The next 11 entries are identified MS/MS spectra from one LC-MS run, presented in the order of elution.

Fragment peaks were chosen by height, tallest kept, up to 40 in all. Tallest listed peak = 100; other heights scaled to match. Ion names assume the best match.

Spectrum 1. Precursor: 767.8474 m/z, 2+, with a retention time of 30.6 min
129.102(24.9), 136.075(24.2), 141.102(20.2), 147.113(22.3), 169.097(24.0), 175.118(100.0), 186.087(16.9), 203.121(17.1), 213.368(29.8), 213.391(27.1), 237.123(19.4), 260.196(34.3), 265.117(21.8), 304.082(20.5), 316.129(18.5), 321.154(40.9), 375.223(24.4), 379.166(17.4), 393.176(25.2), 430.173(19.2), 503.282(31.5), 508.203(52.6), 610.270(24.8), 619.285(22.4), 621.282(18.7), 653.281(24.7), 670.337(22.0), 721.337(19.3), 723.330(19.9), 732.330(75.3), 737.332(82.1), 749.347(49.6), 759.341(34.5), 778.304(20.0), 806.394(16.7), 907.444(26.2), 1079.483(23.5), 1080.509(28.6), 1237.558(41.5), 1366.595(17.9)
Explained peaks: 175.118 -> y1 +R; 806.394 -> y6; 907.444 -> y7 +T; 1079.483 -> y9 +GD; 1237.558 -> y11 +GT; 619.285 -> y11 2+; 1366.595 -> y12 +E; 732.330 -> y13 2+ +P; 169.097 -> b2 +AP; 723.330 -> y13-H2O 2+; 141.102 -> a2; 759.341 -> parent-NH3 2+; 136.075 -> Imm-Y
Putative IDs:
1. APEGTGDTHYSIMR | fairly high
Mods: none
Bonds covered: 7 of 13
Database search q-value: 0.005
Order not fixed by the main ion series: G4-T5, G6-D7, H9-M13

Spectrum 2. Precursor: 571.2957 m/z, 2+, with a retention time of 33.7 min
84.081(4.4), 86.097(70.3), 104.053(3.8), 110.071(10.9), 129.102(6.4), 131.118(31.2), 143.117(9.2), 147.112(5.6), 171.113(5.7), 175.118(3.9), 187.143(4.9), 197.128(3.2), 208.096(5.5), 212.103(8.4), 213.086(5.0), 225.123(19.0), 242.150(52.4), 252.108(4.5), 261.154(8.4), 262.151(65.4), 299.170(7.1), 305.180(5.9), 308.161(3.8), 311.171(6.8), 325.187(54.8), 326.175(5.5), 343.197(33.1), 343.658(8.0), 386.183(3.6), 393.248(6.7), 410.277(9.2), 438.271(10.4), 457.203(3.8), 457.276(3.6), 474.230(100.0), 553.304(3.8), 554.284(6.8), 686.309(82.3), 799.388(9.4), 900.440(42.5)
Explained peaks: 175.118 -> y1 +R; 262.151 -> y2 +S; 474.230 -> y4 +PD; 686.309 -> y6 +PD; 343.658 -> y6 2+; 799.388 -> y7 +I; 900.440 -> y8 +T; 242.150 -> b2 +LQ; 343.197 -> b3 +T; 457.203 -> y4-NH3; 225.123 -> b2-NH3; 325.187 -> b3-H2O; 438.271 -> b4-H2O; 213.086 -> PD internal; 86.097 -> Imm-L/I
Putative IDs:
1. LQTIPDPDSR | high
Mods: none
Bonds covered: 6 of 9
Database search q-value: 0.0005
Order not fixed by the main ion series: L1-Q2, P5-D6, P7-D8

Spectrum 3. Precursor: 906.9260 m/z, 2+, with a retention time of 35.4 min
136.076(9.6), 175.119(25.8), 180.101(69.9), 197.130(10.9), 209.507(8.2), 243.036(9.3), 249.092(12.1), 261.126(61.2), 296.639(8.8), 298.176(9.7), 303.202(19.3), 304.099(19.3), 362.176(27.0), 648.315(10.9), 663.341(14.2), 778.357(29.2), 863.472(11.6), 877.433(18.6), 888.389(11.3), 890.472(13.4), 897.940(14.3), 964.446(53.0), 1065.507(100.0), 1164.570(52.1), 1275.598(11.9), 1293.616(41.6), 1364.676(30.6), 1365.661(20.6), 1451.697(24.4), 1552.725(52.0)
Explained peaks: 303.202 -> y3 +GVK; 663.341 -> y7; 778.357 -> y8 +D; 877.433 -> y9 +V; 964.446 -> y10 +S; 1065.507 -> y11 +T; 1164.570 -> y12 +V; 1293.616 -> y13 +E; 1364.676 -> y14 +A; 1451.697 -> y15 +S; 1552.725 -> y16 +T; 261.126 -> b2 +IM[Oxidation]; 362.176 -> b3 +T; 1275.598 -> y13-H2O; 197.130 -> b2-CH4SO; 298.176 -> b3-CH4SO; 897.940 -> parent-H2O 2+; 249.092 -> M[Oxidation]T internal
Putative IDs:
1. IM[Oxidation]TSAEVTSVDTSGDGVK | fairly high
Mods: oxidation on M2
Bonds covered: 11 of 17
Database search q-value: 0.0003
Order not fixed by the main ion series: I1-M2, T12-D15, G16-K18

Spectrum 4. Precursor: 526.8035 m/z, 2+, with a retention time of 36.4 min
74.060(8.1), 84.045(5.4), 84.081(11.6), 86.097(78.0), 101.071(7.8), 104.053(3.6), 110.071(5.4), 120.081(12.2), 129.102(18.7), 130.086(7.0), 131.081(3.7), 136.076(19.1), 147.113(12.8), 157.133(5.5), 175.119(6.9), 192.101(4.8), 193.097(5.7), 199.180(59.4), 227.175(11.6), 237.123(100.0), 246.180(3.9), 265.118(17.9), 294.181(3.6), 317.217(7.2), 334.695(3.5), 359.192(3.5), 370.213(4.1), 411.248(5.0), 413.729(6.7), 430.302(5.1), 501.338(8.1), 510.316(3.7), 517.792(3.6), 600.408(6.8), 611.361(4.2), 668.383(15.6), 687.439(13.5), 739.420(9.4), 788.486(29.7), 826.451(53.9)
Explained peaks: 147.113 -> y1 +K; 246.180 -> y2 +V; 317.217 -> y3 +A; 430.302 -> y4 +L; 501.338 -> y5 +A; 600.408 -> y6 +V; 687.439 -> y7 +S; 788.486 -> y8 +T; 265.118 -> b2 +TY; 129.102 -> y1-H2O; 130.086 -> y1-NH3; 74.060 -> a1; 237.123 -> a2; 517.792 -> parent-H2O 2+; 359.192 -> TSVA internal; 84.081 -> Imm-K-NH3; 86.097 -> Imm-L/I; 136.076 -> Imm-Y
Putative IDs:
1. TYTSVALAVK | high
Mods: none
Bonds covered: 8 of 9
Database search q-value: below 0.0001
Order not fixed by the main ion series: T1-Y2

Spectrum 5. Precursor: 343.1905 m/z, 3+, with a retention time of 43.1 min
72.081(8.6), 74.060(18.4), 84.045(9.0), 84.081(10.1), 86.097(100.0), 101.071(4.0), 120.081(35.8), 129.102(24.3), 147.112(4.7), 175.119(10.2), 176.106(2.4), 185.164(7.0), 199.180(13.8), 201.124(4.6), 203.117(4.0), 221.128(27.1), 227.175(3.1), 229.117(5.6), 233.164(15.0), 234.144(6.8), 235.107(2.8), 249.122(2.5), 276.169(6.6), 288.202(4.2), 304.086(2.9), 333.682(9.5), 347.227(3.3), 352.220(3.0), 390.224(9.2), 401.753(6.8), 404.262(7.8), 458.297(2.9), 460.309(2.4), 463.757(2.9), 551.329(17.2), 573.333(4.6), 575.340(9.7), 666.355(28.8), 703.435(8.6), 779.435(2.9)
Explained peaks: 175.119 -> y1 +R; 404.262 -> y3 +TK; 551.329 -> y4 +F; 276.169 -> y4 2+; 666.355 -> y5 +D; 333.682 -> y5 2+; 779.435 -> y6 +I; 390.224 -> y6 2+; 463.757 -> y7 2+ +F; 249.122 -> b2 +TF; 74.060 -> a1; 221.128 -> a2; 201.124 -> ID-CO internal; 229.117 -> ID internal; 84.081 -> Imm-K-NH3; 86.097 -> Imm-L/I; 120.081 -> Imm-F
Putative IDs:
1. TFIDFTKR | high
Mods: none
Bonds covered: 6 of 7
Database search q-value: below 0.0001
Order not fixed by the main ion series: T6-K7
Apparently also in the isolation window: LIVKDILSK, charge 3, m/z 343.56; its peaks: 147.112 -> y1; 227.175 -> b2; 234.144 -> y2; 347.227 -> y3; 460.309 -> y4; 575.340 -> y5; 703.435 -> y6

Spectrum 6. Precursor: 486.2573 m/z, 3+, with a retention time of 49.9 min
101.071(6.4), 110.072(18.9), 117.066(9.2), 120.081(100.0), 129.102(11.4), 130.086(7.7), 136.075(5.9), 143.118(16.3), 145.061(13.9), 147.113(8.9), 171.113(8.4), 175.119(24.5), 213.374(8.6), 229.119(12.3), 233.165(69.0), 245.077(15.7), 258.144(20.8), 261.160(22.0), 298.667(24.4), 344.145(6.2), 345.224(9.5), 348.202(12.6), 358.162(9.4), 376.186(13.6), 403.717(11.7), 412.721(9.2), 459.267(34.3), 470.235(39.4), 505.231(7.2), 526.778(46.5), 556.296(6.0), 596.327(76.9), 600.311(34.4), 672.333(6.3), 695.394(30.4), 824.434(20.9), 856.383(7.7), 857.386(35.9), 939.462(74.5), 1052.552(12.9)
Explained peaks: 175.119 -> y1 +R; 345.224 -> y3 +AV; 459.267 -> y4 +N; 596.327 -> y5 +H; 298.667 -> y5 2+; 695.394 -> y6 +V; 348.202 -> y6 2+; 824.434 -> y7 +E; 412.721 -> y7 2+; 939.462 -> y8 +D; 470.235 -> y8 2+; 1052.552 -> y9 +L; 526.778 -> y9 2+; 600.311 -> y10 2+ +F; 145.061 -> b2 +SG; 258.144 -> b3 +I; 403.717 -> y7-H2O 2+; 117.066 -> a2; 143.118 -> GI-CO internal; 171.113 -> GI internal; 229.119 -> LD internal; 233.165 -> IF-CO internal; 245.077 -> DE internal; 261.160 -> IF internal; 344.145 -> DEV internal; 358.162 -> LDE internal; 376.186 -> FLD internal; 505.231 -> FLDE internal; 110.072 -> Imm-H; 120.081 -> Imm-F
Putative IDs:
1. SGIFLDEVHNAVR | high
Mods: none
Bonds covered: 10 of 12
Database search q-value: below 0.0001
Order not fixed by the main ion series: S1-G2, A11-V12

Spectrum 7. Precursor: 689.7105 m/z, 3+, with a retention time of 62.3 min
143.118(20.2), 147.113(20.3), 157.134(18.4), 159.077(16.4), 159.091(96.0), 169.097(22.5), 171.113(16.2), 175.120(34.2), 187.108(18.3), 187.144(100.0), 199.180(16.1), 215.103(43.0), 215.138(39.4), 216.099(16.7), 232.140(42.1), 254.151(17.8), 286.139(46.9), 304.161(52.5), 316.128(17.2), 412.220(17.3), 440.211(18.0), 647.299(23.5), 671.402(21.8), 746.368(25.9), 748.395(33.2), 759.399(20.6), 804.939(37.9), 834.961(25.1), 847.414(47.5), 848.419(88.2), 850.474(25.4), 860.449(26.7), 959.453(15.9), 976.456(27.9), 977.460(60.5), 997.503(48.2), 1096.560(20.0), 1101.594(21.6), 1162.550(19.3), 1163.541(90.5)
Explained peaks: 147.113 -> y1 +K; 671.402 -> y6; 1101.594 -> y10; 834.961 -> y15 2+; 215.103 -> b2 +VD; 286.139 -> b3 +A; 187.108 -> a2
Putative IDs:
1. VDAIFGLHINSQTPVNTIK | fairly high
Mods: none
Bonds covered: 6 of 18
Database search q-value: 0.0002
Order not fixed by the main ion series: V1-D2, F5-I9, N10-T13, P14-I18
Apparently also in the isolation window: TLWETVDLDER, charge 2, m/z 688.84; its peaks: 175.120 -> y1; 215.138 -> b2; 304.161 -> y2; 647.299 -> y5; 746.368 -> y6; 847.414 -> y7; 976.456 -> y8

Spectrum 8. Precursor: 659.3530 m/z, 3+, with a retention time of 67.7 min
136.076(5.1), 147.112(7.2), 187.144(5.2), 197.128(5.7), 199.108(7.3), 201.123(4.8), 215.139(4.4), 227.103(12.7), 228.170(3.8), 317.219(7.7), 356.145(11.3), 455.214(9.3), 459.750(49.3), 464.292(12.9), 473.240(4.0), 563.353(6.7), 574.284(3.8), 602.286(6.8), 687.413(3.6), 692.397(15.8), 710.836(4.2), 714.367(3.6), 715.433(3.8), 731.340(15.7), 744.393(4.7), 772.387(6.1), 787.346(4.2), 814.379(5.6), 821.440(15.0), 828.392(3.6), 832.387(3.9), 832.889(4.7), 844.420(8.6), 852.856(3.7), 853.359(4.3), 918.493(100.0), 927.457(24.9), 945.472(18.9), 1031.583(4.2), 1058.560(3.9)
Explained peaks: 147.112 -> y1 +K; 317.219 -> y3 +GI; 464.292 -> y4 +F; 563.353 -> y5 +V; 692.397 -> y6 +E; 821.440 -> y7 +E; 918.493 -> y8 +P; 459.750 -> y8 2+; 1031.583 -> y9 +I; 228.170 -> b2 +VK; 731.340 -> b6; 844.420 -> b7 +I; 945.472 -> b8 +T; 473.240 -> b8 2+; 1058.560 -> b9 +I; 744.393 -> y13-H2O 2+; 927.457 -> b8-H2O; 187.144 -> IT-CO internal; 197.128 -> IT-H2O internal; 199.108 -> PE-CO internal; 215.139 -> IT internal; 227.103 -> PE internal; 356.145 -> PEE internal; 455.214 -> PEEV internal; 602.286 -> PEEVF internal
Putative IDs:
1. VKQDMEITIPEEVFGIK | high
Mods: none
Bonds covered: 11 of 16
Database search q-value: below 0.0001
Order not fixed by the main ion series: V1-K2, Q3-E6, G15-I16

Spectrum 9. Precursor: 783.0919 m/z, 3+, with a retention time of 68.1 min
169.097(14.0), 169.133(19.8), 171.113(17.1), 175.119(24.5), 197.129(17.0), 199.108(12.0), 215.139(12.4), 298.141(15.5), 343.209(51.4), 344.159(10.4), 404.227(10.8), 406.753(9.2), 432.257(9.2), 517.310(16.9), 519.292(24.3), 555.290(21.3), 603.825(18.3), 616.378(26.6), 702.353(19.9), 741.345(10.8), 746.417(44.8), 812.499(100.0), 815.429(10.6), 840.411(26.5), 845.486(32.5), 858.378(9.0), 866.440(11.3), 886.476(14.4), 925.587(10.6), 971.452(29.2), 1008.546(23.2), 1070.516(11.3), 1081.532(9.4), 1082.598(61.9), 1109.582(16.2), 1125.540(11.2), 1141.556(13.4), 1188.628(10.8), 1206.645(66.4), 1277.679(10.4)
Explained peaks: 175.119 -> y1 +R; 404.227 -> y4 +SAA; 517.310 -> y5 +I; 616.378 -> y6 +V; 812.499 -> y8 +PV; 406.753 -> y8 2+; 925.587 -> y9 +L; 1125.540 -> b9; 866.440 -> b15 2+; 298.141 -> PAE internal
Putative IDs:
1. FKYLEDVETPAELPVVISAAR | fairly high
Mods: none
Bonds covered: 7 of 20
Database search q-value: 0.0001
Order not fixed by the main ion series: F1-T9, P10-E12, P14-V15, S18-A20

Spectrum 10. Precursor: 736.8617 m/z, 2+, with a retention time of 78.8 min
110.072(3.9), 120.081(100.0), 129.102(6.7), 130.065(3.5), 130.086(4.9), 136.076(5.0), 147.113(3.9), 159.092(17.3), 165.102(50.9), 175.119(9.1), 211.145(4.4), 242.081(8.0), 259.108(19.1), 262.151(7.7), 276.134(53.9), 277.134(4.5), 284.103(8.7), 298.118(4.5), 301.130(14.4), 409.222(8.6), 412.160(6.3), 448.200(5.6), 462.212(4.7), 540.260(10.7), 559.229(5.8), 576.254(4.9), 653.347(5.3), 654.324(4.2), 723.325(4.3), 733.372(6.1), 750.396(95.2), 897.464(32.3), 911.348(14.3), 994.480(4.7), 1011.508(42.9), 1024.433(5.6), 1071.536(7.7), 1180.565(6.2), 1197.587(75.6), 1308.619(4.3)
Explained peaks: 175.119 -> y1 +R; 262.151 -> y2 +S; 409.222 -> y3 +F; 540.260 -> y4 +M; 653.347 -> y5 +I; 750.396 -> y6 +P; 897.464 -> y7 +F; 1011.508 -> y8 +N; 1197.587 -> y9 +W; 276.134 -> b2 +FQ; 462.212 -> b3 +W; 576.254 -> b4 +N; 723.325 -> b5 +F; 733.372 -> y6-NH3; 994.480 -> y8-NH3; 1180.565 -> y9-NH3; 1308.619 -> y10-NH3; 654.324 -> y10-H2O 2+; 259.108 -> b2-NH3; 559.229 -> b4-NH3; 211.145 -> PI internal; 301.130 -> WN internal; 448.200 -> WNF internal; 120.081 -> Imm-F; 159.092 -> Imm-W
Putative IDs:
1. FQWNFPIMFSR | high
Mods: none
Bonds covered: 9 of 10
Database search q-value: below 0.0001
Order not fixed by the main ion series: F1-Q2

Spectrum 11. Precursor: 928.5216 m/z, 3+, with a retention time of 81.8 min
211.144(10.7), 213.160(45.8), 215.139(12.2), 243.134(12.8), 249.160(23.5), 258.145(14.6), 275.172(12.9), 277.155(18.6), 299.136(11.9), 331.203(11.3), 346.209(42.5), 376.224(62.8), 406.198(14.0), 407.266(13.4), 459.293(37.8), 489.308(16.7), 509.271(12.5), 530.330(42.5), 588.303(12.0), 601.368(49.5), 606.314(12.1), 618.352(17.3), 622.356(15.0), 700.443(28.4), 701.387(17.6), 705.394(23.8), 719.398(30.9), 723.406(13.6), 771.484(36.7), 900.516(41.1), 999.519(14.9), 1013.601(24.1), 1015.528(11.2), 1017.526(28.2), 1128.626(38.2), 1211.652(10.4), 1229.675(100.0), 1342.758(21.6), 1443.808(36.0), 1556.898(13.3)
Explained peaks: 275.172 -> y2 +QK; 346.209 -> y3 +A; 459.293 -> y4 +L; 530.330 -> y5 +A; 601.368 -> y6 +A; 700.443 -> y7 +V; 900.516 -> y9 +EA; 1013.601 -> y10 +L; 1128.626 -> y11 +D; 1229.675 -> y12 +T; 1342.758 -> y13 +I; 1443.808 -> y14 +T; 1556.898 -> y15 +L; 213.160 -> b2 +VI; 376.224 -> b3 +Y; 489.308 -> b4 +I; 618.352 -> b5 +E; 719.398 -> b6 +T; 1017.526 -> b9 +PSN; 258.145 -> y2-NH3; 701.387 -> b6-H2O; 999.519 -> b9-H2O; 211.144 -> PL internal; 215.139 -> LT internal; 243.134 -> IE internal; 249.160 -> IY-CO internal; 277.155 -> IY internal; 299.136 -> PSN internal; 406.198 -> YIE internal; 509.271 -> PSNPL internal; 622.356 -> PSNPLL internal
Putative IDs:
1. VIYIETPSNPLLTITDLEAVAALAQK | high
Mods: none
Bonds covered: 19 of 25
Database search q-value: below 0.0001
Order not fixed by the main ion series: V1-I2, P7-N9, P10-L11, E18-A19, Q25-K26

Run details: Material from Maribacter sp. MAR_2009_72 was analysed. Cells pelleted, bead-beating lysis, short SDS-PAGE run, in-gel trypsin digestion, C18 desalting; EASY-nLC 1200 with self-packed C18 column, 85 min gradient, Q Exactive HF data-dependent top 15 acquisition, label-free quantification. Experimental condition: strain: MAR_2009_72 (DSM 29384); material: cells; medium: HaHa_100V with 0.3 g/L casamino acids; treatment: galactose; dose: 2 g/L; time: harvest at OD600 0.25. The proteins underwent trypsin digestion. Spectra were acquired by HCD fragmentation; the instrument was Q Exactive HF.